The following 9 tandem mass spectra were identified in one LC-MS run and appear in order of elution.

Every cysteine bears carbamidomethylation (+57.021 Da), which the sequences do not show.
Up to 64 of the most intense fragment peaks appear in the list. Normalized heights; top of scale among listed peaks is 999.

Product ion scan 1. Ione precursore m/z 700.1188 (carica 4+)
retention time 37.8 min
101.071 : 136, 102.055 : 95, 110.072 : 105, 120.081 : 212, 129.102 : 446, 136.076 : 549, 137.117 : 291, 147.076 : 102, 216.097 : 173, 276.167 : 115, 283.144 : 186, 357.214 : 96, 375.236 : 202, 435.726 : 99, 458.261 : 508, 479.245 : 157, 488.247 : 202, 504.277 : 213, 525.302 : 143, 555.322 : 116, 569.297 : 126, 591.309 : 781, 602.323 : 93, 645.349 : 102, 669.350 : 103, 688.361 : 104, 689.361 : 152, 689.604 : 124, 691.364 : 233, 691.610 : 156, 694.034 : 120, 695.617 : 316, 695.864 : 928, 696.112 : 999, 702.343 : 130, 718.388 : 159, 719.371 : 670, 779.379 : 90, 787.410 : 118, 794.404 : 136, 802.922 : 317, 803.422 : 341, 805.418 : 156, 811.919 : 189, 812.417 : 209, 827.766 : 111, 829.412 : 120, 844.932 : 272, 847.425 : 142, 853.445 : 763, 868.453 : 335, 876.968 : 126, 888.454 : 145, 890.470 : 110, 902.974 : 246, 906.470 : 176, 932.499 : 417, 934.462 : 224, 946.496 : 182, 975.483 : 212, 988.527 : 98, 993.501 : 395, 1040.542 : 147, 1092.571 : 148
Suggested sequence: (+42.01)-SGLRVYSTSVTGSREIKSQQSEVTR
Confidence: 99%
Mods: acetylation on the N-terminus; Monoisotopic mass: 2796.4366 Da; Bonds covered: 16 of 24
Ion assignments:
101.071 : 136 (immonium Q), 102.055 : 95 (a1), 110.072 : 105 (none), 120.081 : 212 (none), 129.102 : 446 (none), 136.076 : 549 (immonium Y), 137.117 : 291 (none), 147.076 : 102 (none), 216.097 : 173 (internal-SQ), 276.167 : 115 (y2), 283.144 : 186 (none), 357.214 : 96 (none), 375.236 : 202 (y3), 435.726 : 99 (none), 458.261 : 508 (internal-EIKS), 479.245 : 157 (none), 488.247 : 202 (b9-18^2), 504.277 : 213 (y4), 525.302 : 143 (none), 555.322 : 116 (b5), 569.297 : 126 (y15^3), 591.309 : 781 (y5), 602.323 : 93 (y16^3), 645.349 : 102 (none), 669.350 : 103 (none), 688.361 : 104 (none), 689.361 : 152 (none), 689.604 : 124 (none), 691.364 : 233 (none), 691.610 : 156 (none), 694.034 : 120 (y19^3), 695.617 : 316 (precursor-18^4), 695.864 : 928 (precursor-17^4), 696.112 : 999 (precursor-17^4 iso1), 702.343 : 130 (y6-17), 718.388 : 159 (b6), 719.371 : 670 (y6), 779.379 : 90 (none), 787.410 : 118 (b7-18), 794.404 : 136 (y14-17^2), 802.922 : 317 (y14^2), 803.422 : 341 (y14^2 iso1), 805.418 : 156 (b7), 811.919 : 189 (b15^2), 812.417 : 209 (b15^2 iso1), 827.766 : 111 (none), 829.412 : 120 (y7-18), 844.932 : 272 (y15-17^2), 847.425 : 142 (y7), 853.445 : 763 (y15^2), 868.453 : 335 (b16^2), 876.968 : 126 (none), 888.454 : 145 (b8-18), 890.470 : 110 (none), 902.974 : 246 (y16^2), 906.470 : 176 (b8), 932.499 : 417 (b17^2), 934.462 : 224 (y8), 946.496 : 182 (y17^2), 975.483 : 212 (b9-18), 988.527 : 98 (none), 993.501 : 395 (b9), 1040.542 : 147 (y19^2), 1092.571 : 148 (b10)

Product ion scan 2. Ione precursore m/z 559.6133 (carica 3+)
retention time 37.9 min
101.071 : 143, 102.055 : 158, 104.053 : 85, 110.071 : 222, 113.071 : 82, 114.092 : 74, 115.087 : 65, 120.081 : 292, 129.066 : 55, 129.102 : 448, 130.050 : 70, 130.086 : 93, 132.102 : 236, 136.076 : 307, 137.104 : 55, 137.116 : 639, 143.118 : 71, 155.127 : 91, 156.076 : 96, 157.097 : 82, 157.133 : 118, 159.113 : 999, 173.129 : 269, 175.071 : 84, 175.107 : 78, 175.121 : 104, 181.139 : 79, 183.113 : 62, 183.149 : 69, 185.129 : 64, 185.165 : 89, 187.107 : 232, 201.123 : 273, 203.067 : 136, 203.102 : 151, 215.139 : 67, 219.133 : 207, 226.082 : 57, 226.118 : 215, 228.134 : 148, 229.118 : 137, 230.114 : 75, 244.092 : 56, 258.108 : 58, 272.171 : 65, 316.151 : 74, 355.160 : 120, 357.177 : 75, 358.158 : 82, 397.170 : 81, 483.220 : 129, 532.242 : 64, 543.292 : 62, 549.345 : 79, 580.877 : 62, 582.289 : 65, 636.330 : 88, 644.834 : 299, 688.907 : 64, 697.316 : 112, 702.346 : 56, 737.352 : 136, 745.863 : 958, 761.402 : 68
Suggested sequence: SVSDQFYRYKMPR
Confidence: 90%
Mods: none; Monoisotopic mass: 1675.8141 Da; Bonds covered: 5 of 12
Ion assignments:
101.071 : 143 (immonium Q), 102.055 : 158 (none), 104.053 : 85 (immonium M), 110.071 : 222 (none), 113.071 : 82 (none), 114.092 : 74 (none), 115.087 : 65 (none), 120.081 : 292 (immonium F), 129.066 : 55 (none), 129.102 : 448 (none), 130.050 : 70 (none), 130.086 : 93 (none), 132.102 : 236 (none), 136.076 : 307 (immonium Y), 137.104 : 55 (none), 137.116 : 639 (none), 143.118 : 71 (none), 155.127 : 91 (none), 156.076 : 96 (none), 157.097 : 82 (none), 157.133 : 118 (none), 159.113 : 999 (a2), 173.129 : 269 (none), 175.071 : 84 (none), 175.107 : 78 (none), 175.121 : 104 (y1), 181.139 : 79 (none), 183.113 : 62 (none), 183.149 : 69 (none), 185.129 : 64 (none), 185.165 : 89 (none), 187.107 : 232 (b2), 201.123 : 273 (none), 203.067 : 136 (none), 203.102 : 151 (none), 215.139 : 67 (none), 219.133 : 207 (none), 226.082 : 57 (none), 226.118 : 215 (none), 228.134 : 148 (none), 229.118 : 137 (none), 230.114 : 75 (none), 244.092 : 56 (none), 258.108 : 58 (none), 272.171 : 65 (y2), 316.151 : 74 (none), 355.160 : 120 (none), 357.177 : 75 (none), 358.158 : 82 (none), 397.170 : 81 (none), 483.220 : 129 (none), 532.242 : 64 (none), 543.292 : 62 (none), 549.345 : 79 (none), 580.877 : 62 (none), 582.289 : 65 (none), 636.330 : 88 (none), 644.834 : 299 (y9^2), 688.907 : 64 (none), 697.316 : 112 (none), 702.346 : 56 (y10^2), 737.352 : 136 (y11-17^2), 745.863 : 958 (y11^2), 761.402 : 68 (none)

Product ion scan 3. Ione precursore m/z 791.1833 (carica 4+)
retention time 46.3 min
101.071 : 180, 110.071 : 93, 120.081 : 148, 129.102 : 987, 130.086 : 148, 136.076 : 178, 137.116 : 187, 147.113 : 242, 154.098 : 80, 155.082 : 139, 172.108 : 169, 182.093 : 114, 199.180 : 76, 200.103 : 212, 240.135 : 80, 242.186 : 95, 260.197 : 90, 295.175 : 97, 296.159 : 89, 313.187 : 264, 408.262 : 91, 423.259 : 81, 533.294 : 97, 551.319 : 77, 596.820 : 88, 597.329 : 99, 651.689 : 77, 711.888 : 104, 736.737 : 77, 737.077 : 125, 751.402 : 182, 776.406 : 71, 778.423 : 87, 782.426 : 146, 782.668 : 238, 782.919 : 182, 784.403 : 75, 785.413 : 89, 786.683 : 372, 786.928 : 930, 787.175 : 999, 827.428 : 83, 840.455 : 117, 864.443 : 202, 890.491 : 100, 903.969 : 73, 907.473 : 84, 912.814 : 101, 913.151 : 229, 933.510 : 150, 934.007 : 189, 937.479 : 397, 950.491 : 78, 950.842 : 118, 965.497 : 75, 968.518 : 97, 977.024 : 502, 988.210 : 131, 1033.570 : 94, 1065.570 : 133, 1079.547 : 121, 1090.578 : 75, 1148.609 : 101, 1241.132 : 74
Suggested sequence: QALLKQGQDNLSSVKETQKKWAEQYLK
Confidence: 99%
Mods: none; Monoisotopic mass: 3160.6881 Da; Bonds covered: 19 of 26
Ion assignments:
101.071 : 180 (a1), 110.071 : 93 (none), 120.081 : 148 (none), 129.102 : 987 (y1-18), 130.086 : 148 (y1-17), 136.076 : 178 (immonium Y), 137.116 : 187 (none), 147.113 : 242 (y1), 154.098 : 80 (none), 155.082 : 139 (none), 172.108 : 169 (a2), 182.093 : 114 (b2-18), 199.180 : 76 (none), 200.103 : 212 (b2), 240.135 : 80 (none), 242.186 : 95 (y2-18), 260.197 : 90 (y2), 295.175 : 97 (b3-18), 296.159 : 89 (b3-17), 313.187 : 264 (b3), 408.262 : 91 (b4-18), 423.259 : 81 (y3), 533.294 : 97 (y8^2), 551.319 : 77 (y4), 596.820 : 88 (b11-17^2), 597.329 : 99 (y9^2), 651.689 : 77 (y16^3), 711.888 : 104 (y11^2), 736.737 : 77 (none), 737.077 : 125 (none), 751.402 : 182 (y6), 776.406 : 71 (y12^2), 778.423 : 87 (none), 782.426 : 146 (none), 782.668 : 238 (none), 782.919 : 182 (none), 784.403 : 75 (none), 785.413 : 89 (none), 786.683 : 372 (precursor-18^4), 786.928 : 930 (precursor-17^4), 787.175 : 999 (precursor-17^4 iso1), 827.428 : 83 (y21^3), 840.455 : 117 (y13^2), 864.443 : 202 (none), 890.491 : 100 (none), 903.969 : 73 (none), 907.473 : 84 (none), 912.814 : 101 (y23^3), 913.151 : 229 (y23^3 iso1), 933.510 : 150 (y15^2), 934.007 : 189 (y15^2 iso1), 937.479 : 397 (y7), 950.491 : 78 (none), 950.842 : 118 (none), 965.497 : 75 (b9-17), 968.518 : 97 (y16-17^2), 977.024 : 502 (y16^2), 988.210 : 131 (y25^3), 1033.570 : 94 (y17^2), 1065.570 : 133 (y8), 1079.547 : 121 (b10-17), 1090.578 : 75 (y18^2), 1148.609 : 101 (none), 1241.132 : 74 (none)

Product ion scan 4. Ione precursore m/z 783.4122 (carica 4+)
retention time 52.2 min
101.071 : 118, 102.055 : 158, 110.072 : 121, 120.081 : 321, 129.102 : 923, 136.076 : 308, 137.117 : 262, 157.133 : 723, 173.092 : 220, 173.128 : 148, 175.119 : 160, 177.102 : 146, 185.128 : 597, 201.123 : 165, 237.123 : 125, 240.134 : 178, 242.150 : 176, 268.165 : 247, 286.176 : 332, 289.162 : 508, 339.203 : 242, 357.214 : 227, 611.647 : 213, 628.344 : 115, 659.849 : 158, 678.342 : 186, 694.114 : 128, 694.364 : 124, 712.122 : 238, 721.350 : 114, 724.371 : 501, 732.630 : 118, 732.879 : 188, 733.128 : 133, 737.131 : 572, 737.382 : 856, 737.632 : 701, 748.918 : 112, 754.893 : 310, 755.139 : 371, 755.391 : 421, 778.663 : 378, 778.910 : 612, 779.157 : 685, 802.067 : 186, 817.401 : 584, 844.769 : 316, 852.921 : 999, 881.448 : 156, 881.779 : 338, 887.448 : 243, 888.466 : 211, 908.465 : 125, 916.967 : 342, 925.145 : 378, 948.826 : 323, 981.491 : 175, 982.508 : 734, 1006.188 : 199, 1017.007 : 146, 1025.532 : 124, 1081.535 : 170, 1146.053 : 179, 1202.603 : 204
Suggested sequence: LATALQKLEEAEKAADESERGMKVIENR at M+1
Confidence: 90%
Mods: none; Monoisotopic mass: 3128.6136 Da; Bonds covered: 18 of 27
Ion assignments:
101.071 : 118 (immonium Q), 102.055 : 158 (immonium E), 110.072 : 121 (none), 120.081 : 321 (none), 129.102 : 923 (none), 136.076 : 308 (none), 137.117 : 262 (none), 157.133 : 723 (a2), 173.092 : 220 (internal-AT), 173.128 : 148 (none), 175.119 : 160 (y1), 177.102 : 146 (none), 185.128 : 597 (b2), 201.123 : 165 (none), 237.123 : 125 (none), 240.134 : 178 (none), 242.150 : 176 (internal-LQ), 268.165 : 247 (b3-18), 286.176 : 332 (b3), 289.162 : 508 (y2), 339.203 : 242 (b4-18), 357.214 : 227 (b4), 611.647 : 213 (y16^3), 628.344 : 115 (none), 659.849 : 158 (y11^2), 678.342 : 186 (y18^3), 694.114 : 128 (none), 694.364 : 124 (none), 712.122 : 238 (none), 721.350 : 114 (y19^3), 724.371 : 501 (y12^2), 732.630 : 118 (none), 732.879 : 188 (none), 733.128 : 133 (none), 737.131 : 572 (y26^4), 737.382 : 856 (y26^4 iso1), 737.632 : 701 (y26^4 iso2), 748.918 : 112 (b14^2), 754.893 : 310 (y27^4), 755.139 : 371 (y27^4 iso1), 755.391 : 421 (y27^4 iso2), 778.663 : 378 (precursor-18^4), 778.910 : 612 (precursor-17^4), 779.157 : 685 (precursor-17^4 iso1), 802.067 : 186 (y21^3), 817.401 : 584 (y14^2), 844.769 : 316 (y22^3), 852.921 : 999 (y15^2), 881.448 : 156 (none), 881.779 : 338 (none), 887.448 : 243 (y23^3), 888.466 : 211 (none), 908.465 : 125 (y16-17^2), 916.967 : 342 (y16^2), 925.145 : 378 (y24^3), 948.826 : 323 (y25^3), 981.491 : 175 (y17^2), 982.508 : 734 (y26^3), 1006.188 : 199 (y27^3), 1017.007 : 146 (y18^2), 1025.532 : 124 (none), 1081.535 : 170 (y19^2), 1146.053 : 179 (y20^2), 1202.603 : 204 (y21^2)

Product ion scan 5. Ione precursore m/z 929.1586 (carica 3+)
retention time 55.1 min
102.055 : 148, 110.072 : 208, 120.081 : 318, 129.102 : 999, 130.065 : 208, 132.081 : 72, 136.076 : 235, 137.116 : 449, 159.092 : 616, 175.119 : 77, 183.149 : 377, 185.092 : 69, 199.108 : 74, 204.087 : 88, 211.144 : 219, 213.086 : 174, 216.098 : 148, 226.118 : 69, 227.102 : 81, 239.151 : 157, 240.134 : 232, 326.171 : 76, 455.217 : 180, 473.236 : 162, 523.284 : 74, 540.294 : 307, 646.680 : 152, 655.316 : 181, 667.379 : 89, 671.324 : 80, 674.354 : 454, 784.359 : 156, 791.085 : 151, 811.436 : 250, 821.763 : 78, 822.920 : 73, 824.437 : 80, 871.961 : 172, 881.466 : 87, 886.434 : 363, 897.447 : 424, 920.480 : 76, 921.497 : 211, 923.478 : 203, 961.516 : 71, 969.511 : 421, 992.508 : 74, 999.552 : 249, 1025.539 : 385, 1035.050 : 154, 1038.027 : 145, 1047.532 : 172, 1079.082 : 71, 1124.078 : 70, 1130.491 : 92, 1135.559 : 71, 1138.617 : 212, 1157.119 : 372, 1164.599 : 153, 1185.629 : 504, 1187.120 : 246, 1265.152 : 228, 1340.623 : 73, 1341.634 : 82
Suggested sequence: KQSEPFFKATPEEKLKLEDFFAR
Confidence: 99%
Mods: none; Monoisotopic mass: 2784.4487 Da; Bonds covered: 13 of 22
Ion assignments:
102.055 : 148 (immonium E), 110.072 : 208 (none), 120.081 : 318 (b2-18^2), 129.102 : 999 (none), 130.065 : 208 (none), 132.081 : 72 (none), 136.076 : 235 (none), 137.116 : 449 (none), 159.092 : 616 (none), 175.119 : 77 (y1), 183.149 : 377 (none), 185.092 : 69 (none), 199.108 : 74 (none), 204.087 : 88 (none), 211.144 : 219 (none), 213.086 : 174 (none), 216.098 : 148 (none), 226.118 : 69 (none), 227.102 : 81 (none), 239.151 : 157 (b2-18), 240.134 : 232 (b2-17), 326.171 : 76 (none), 455.217 : 180 (b4-18), 473.236 : 162 (b4), 523.284 : 74 (b9-18^2), 540.294 : 307 (y4), 646.680 : 152 (none), 655.316 : 181 (y5), 667.379 : 89 (none), 671.324 : 80 (none), 674.354 : 454 (none), 784.359 : 156 (y6), 791.085 : 151 (none), 811.436 : 250 (y13^2), 821.763 : 78 (none), 822.920 : 73 (none), 824.437 : 80 (b14^2), 871.961 : 172 (b15-18^2), 881.466 : 87 (none), 886.434 : 363 (none), 897.447 : 424 (y7), 920.480 : 76 (none), 921.497 : 211 (none), 923.478 : 203 (precursor-17^3), 961.516 : 71 (y16^2), 969.511 : 421 (none), 992.508 : 74 (b8), 999.552 : 249 (none), 1025.539 : 385 (y8), 1035.050 : 154 (y17^2), 1038.027 : 145 (none), 1047.532 : 172 (none), 1079.082 : 71 (none), 1124.078 : 70 (none), 1130.491 : 92 (none), 1135.559 : 71 (none), 1138.617 : 212 (y9), 1157.119 : 372 (y19^2), 1164.599 : 153 (b10), 1185.629 : 504 (none), 1187.120 : 246 (none), 1265.152 : 228 (y21^2), 1340.623 : 73 (none), 1341.634 : 82 (none)

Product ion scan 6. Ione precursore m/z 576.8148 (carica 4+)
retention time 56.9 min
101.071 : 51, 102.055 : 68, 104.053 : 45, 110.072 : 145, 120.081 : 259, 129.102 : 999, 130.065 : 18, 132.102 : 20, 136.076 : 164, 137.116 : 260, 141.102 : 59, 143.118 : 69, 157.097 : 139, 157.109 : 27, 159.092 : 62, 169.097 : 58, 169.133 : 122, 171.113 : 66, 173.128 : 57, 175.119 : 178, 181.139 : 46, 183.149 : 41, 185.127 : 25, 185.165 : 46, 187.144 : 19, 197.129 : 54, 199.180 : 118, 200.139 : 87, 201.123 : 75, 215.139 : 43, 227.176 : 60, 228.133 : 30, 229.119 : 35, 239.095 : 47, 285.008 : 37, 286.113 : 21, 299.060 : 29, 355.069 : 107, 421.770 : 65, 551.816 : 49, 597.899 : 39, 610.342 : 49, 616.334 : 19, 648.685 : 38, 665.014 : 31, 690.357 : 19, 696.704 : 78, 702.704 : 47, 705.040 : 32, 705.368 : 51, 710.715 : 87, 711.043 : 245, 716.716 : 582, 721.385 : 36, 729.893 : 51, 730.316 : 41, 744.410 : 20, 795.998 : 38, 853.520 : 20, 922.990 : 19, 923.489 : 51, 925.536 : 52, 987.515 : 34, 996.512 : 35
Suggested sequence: GVGFDRTLGGLEMELRLRER
Confidence: 90%
Mods: none; Monoisotopic mass: 2303.2168 Da; Bonds covered: 9 of 19
Ion assignments:
101.071 : 51 (none), 102.055 : 68 (immonium E), 104.053 : 45 (immonium M), 110.072 : 145 (none), 120.081 : 259 (immonium F), 129.102 : 999 (a2), 130.065 : 18 (none), 132.102 : 20 (none), 136.076 : 164 (none), 137.116 : 260 (none), 141.102 : 59 (none), 143.118 : 69 (internal-LG-28), 157.097 : 139 (b2), 157.109 : 27 (y1-18), 159.092 : 62 (none), 169.097 : 58 (none), 169.133 : 122 (none), 171.113 : 66 (internal-LG), 173.128 : 57 (none), 175.119 : 178 (y1), 181.139 : 46 (none), 183.149 : 41 (none), 185.127 : 25 (none), 185.165 : 46 (none), 187.144 : 19 (internal-TL-28), 197.129 : 54 (internal-TL-18), 199.180 : 118 (none), 200.139 : 87 (none), 201.123 : 75 (none), 215.139 : 43 (internal-TL), 227.176 : 60 (none), 228.133 : 30 (internal-LGG), 229.119 : 35 (none), 239.095 : 47 (none), 285.008 : 37 (none), 286.113 : 21 (none), 299.060 : 29 (none), 355.069 : 107 (none), 421.770 : 65 (y6^2), 551.816 : 49 (y8^2), 597.899 : 39 (none), 610.342 : 49 (y15^3), 616.334 : 19 (y9^2), 648.685 : 38 (y16^3), 665.014 : 31 (none), 690.357 : 19 (none), 696.704 : 78 (none), 702.704 : 47 (none), 705.040 : 32 (none), 705.368 : 51 (none), 710.715 : 87 (b19^3), 711.043 : 245 (none), 716.716 : 582 (y18^3), 721.385 : 36 (y12-17^2), 729.893 : 51 (y12^2), 730.316 : 41 (none), 744.410 : 20 (none), 795.998 : 38 (none), 853.520 : 20 (none), 922.990 : 19 (b17^2), 923.489 : 51 (none), 925.536 : 52 (none), 987.515 : 34 (none), 996.512 : 35 (none)

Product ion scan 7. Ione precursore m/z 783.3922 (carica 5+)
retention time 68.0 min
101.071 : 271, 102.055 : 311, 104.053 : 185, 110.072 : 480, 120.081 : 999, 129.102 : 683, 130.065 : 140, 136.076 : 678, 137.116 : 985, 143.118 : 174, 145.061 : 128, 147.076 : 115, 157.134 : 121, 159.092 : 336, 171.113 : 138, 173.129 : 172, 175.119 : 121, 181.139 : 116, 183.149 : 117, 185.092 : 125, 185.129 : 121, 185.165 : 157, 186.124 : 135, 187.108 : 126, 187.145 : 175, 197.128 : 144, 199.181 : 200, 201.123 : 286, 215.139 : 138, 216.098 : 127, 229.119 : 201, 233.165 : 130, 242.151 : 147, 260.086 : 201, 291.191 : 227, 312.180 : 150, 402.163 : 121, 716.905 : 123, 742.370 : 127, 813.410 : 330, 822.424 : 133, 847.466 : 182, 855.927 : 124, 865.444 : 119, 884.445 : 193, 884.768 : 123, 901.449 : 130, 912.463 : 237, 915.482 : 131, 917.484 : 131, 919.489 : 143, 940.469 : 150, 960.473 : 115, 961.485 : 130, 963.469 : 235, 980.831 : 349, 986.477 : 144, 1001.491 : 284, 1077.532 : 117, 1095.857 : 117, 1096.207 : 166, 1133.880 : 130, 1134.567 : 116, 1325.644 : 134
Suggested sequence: HMVFLGGAVLADIMKDKDNFWMTRQEYQEKGVR
Confidence: 90%
Mods: none; Monoisotopic mass: 3911.9273 Da; Bonds covered: 9 of 32
Ion assignments:
101.071 : 271 (immonium Q), 102.055 : 311 (immonium E), 104.053 : 185 (immonium M), 110.072 : 480 (immonium H), 120.081 : 999 (immonium F), 129.102 : 683 (none), 130.065 : 140 (none), 136.076 : 678 (immonium Y), 137.116 : 985 (none), 143.118 : 174 (none), 145.061 : 128 (none), 147.076 : 115 (none), 157.134 : 121 (none), 159.092 : 336 (immonium W), 171.113 : 138 (none), 173.129 : 172 (none), 175.119 : 121 (y1), 181.139 : 116 (none), 183.149 : 117 (none), 185.092 : 125 (none), 185.129 : 121 (none), 185.165 : 157 (none), 186.124 : 135 (none), 187.108 : 126 (none), 187.145 : 175 (none), 197.128 : 144 (none), 199.181 : 200 (none), 201.123 : 286 (none), 215.139 : 138 (none), 216.098 : 127 (none), 229.119 : 201 (none), 233.165 : 130 (none), 242.151 : 147 (none), 260.086 : 201 (none), 291.191 : 227 (none), 312.180 : 150 (none), 402.163 : 121 (none), 716.905 : 123 (none), 742.370 : 127 (b7), 813.410 : 330 (b8), 822.424 : 133 (none), 847.466 : 182 (none), 855.927 : 124 (y13^2), 865.444 : 119 (none), 884.445 : 193 (none), 884.768 : 123 (none), 901.449 : 130 (y21^3), 912.463 : 237 (b9), 915.482 : 131 (none), 917.484 : 131 (none), 919.489 : 143 (none), 940.469 : 150 (none), 960.473 : 115 (none), 961.485 : 130 (none), 963.469 : 235 (y23^3), 980.831 : 349 (none), 986.477 : 144 (y15^2), 1001.491 : 284 (none), 1077.532 : 117 (none), 1095.857 : 117 (y28^3), 1096.207 : 166 (none), 1133.880 : 130 (none), 1134.567 : 116 (none), 1325.644 : 134 (none)

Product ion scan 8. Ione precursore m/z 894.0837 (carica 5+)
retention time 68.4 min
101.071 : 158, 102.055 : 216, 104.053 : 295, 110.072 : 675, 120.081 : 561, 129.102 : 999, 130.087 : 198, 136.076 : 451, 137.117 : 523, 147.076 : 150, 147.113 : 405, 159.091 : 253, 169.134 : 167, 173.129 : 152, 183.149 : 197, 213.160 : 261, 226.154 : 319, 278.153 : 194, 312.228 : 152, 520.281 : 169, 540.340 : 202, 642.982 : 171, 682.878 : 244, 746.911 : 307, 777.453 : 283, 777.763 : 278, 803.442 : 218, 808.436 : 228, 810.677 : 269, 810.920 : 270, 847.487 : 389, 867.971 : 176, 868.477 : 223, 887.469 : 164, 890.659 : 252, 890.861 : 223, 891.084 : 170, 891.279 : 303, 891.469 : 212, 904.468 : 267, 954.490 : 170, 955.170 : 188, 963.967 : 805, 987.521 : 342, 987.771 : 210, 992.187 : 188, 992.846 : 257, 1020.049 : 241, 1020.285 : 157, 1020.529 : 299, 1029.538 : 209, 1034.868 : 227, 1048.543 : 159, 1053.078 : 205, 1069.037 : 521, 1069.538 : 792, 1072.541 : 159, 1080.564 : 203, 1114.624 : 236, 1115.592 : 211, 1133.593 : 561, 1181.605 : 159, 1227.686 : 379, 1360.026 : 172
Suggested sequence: EAWRIFTPLLHQIELEKPKPIPYIYGSRGPTEADELMK
Confidence: 90%
Mods: none; Monoisotopic mass: 4465.3508 Da; Bonds covered: 12 of 37
Ion assignments:
101.071 : 158 (immonium Q), 102.055 : 216 (a1), 104.053 : 295 (immonium M), 110.072 : 675 (immonium H), 120.081 : 561 (immonium F), 129.102 : 999 (y1-18), 130.087 : 198 (y1-17), 136.076 : 451 (immonium Y), 137.117 : 523 (none), 147.076 : 150 (none), 147.113 : 405 (y1), 159.091 : 253 (immonium W), 169.134 : 167 (none), 173.129 : 152 (none), 183.149 : 197 (none), 213.160 : 261 (none), 226.154 : 319 (internal-KP), 278.153 : 194 (y2), 312.228 : 152 (none), 520.281 : 169 (y4), 540.340 : 202 (none), 642.982 : 171 (y17^3), 682.878 : 244 (b11^2), 746.911 : 307 (b12^2), 777.453 : 283 (none), 777.763 : 278 (none), 803.442 : 218 (b13^2), 808.436 : 228 (none), 810.677 : 269 (none), 810.920 : 270 (none), 847.487 : 389 (b21^3), 867.971 : 176 (b14^2), 868.477 : 223 (b14^2 iso1), 887.469 : 164 (none), 890.659 : 252 (precursor-17^5), 890.861 : 223 (precursor-17^5 iso1), 891.084 : 170 (none), 891.279 : 303 (none), 891.469 : 212 (none), 904.468 : 267 (b7), 954.490 : 170 (y25^3), 955.170 : 188 (none), 963.967 : 805 (y17^2), 987.521 : 342 (none), 987.771 : 210 (none), 992.187 : 188 (y26^3), 992.846 : 257 (none), 1020.049 : 241 (none), 1020.285 : 157 (none), 1020.529 : 299 (none), 1029.538 : 209 (none), 1034.868 : 227 (y27^3), 1048.543 : 159 (none), 1053.078 : 205 (b17^2), 1069.037 : 521 (y19^2), 1069.538 : 792 (y19^2 iso1), 1072.541 : 159 (none), 1080.564 : 203 (y28^3), 1114.624 : 236 (none), 1115.592 : 211 (none), 1133.593 : 561 (none), 1181.605 : 159 (y21^2), 1227.686 : 379 (b10), 1360.026 : 172 (none)

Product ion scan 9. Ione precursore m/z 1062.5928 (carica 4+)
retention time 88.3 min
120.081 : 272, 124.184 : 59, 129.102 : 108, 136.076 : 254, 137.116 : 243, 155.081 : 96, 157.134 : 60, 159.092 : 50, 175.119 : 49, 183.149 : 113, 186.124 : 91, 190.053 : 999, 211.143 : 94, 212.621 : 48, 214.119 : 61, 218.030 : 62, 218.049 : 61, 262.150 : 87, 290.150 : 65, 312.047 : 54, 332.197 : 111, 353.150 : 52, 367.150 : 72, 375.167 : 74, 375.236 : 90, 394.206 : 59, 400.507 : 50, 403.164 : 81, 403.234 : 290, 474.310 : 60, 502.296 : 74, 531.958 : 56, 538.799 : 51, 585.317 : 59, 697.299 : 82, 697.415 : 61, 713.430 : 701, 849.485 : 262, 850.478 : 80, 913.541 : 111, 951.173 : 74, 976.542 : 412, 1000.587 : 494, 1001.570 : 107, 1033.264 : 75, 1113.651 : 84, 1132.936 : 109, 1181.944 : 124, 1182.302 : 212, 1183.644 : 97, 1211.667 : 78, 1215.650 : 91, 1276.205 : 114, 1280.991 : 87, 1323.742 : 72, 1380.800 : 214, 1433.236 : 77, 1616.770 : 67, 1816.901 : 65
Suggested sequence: ALFAVPKNYKLVAAPLFELYDNAPGYGPIISSLPQLLSR at M+1
Confidence: 85%
Mods: none; Monoisotopic mass: 4245.3242 Da; Bonds covered: 13 of 38
Ion assignments:
120.081 : 272 (immonium F), 124.184 : 59 (none), 129.102 : 108 (none), 136.076 : 254 (immonium Y), 137.116 : 243 (none), 155.081 : 96 (internal-PG), 157.134 : 60 (a2), 159.092 : 50 (none), 175.119 : 49 (y1), 183.149 : 113 (internal-PL-28), 186.124 : 91 (none), 190.053 : 999 (none), 211.143 : 94 (internal-PL), 212.621 : 48 (none), 214.119 : 61 (none), 218.030 : 62 (none), 218.049 : 61 (none), 262.150 : 87 (y2), 290.150 : 65 (none), 312.047 : 54 (none), 332.197 : 111 (b3), 353.150 : 52 (none), 367.150 : 72 (none), 375.167 : 74 (internal-PGYG), 375.236 : 90 (y3), 394.206 : 59 (none), 400.507 : 50 (none), 403.164 : 81 (none), 403.234 : 290 (b4), 474.310 : 60 (a5), 502.296 : 74 (b5), 531.958 : 56 (none), 538.799 : 51 (none), 585.317 : 59 (none), 697.299 : 82 (none), 697.415 : 61 (none), 713.430 : 701 (y6), 849.485 : 262 (y16^2), 850.478 : 80 (b23^3), 913.541 : 111 (y8), 951.173 : 74 (none), 976.542 : 412 (none), 1000.587 : 494 (y9), 1001.570 : 107 (none), 1033.264 : 75 (none), 1113.651 : 84 (y10), 1132.936 : 109 (none), 1181.944 : 124 (none), 1182.302 : 212 (none), 1183.644 : 97 (none), 1211.667 : 78 (none), 1215.650 : 91 (none), 1276.205 : 114 (none), 1280.991 : 87 (none), 1323.742 : 72 (b24^2), 1380.800 : 214 (y13), 1433.236 : 77 (none), 1616.770 : 67 (none), 1816.901 : 65 (none)

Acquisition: Source organism: Homo sapiens. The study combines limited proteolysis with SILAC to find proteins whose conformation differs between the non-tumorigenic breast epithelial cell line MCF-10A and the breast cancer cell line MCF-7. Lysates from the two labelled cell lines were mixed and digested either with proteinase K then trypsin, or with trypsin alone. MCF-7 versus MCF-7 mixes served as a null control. SILAC-labelled cell lysates mixed, limited proteolysis with proteinase K followed by trypsin (double digestion) or trypsin only (single digestion); bottom-up LC-MS/MS on a Q Exactive, three technical injections per biological replicate. The sample: strain: MCF-7; material: cell lysate; method: SILAC, Q Exactive; silac pair: MCF-7 vs MCF-7 control. Protease: trypsin. The experiment used HCD for fragmentation.